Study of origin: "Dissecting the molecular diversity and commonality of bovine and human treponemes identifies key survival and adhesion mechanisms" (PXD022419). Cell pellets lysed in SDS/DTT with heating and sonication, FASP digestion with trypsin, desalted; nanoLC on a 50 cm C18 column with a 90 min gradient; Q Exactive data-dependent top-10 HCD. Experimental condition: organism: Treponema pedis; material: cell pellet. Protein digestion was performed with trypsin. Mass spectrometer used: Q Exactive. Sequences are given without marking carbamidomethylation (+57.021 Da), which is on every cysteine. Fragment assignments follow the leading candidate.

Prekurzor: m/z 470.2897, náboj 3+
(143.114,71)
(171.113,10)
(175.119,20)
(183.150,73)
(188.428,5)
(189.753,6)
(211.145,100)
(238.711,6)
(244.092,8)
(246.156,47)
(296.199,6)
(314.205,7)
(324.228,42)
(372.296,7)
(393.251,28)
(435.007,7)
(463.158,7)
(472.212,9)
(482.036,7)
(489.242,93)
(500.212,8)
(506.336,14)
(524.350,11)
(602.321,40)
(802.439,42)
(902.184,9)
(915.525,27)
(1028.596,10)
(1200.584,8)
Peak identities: y1 +R 175.119, y2 +A 246.156, y4 +NE 489.242, y5 +I 602.321, y7 +SL 802.439, y8 +I 915.525, y9 +I 1028.596, b2 +AV 171.113, y4-NH3 472.212, int. PL-CO 183.150, int. PL 211.145, int. NE 244.092, int. IIS-H2O 296.199, int. IIS 314.205, int. PLI 324.228
Proposed peptide: AVPLIISLINEAR (confidence 99%)
Mods: none
Mass error: +1.6 ppm
Intensity explained: 73%
Backbone bonds with an ion: 8 of 12
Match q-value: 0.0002
Protein match: Uncharacterized protein (TPE_0893, S6A885)
Position in protein: 347-359
Observed mass: 1407.847 Da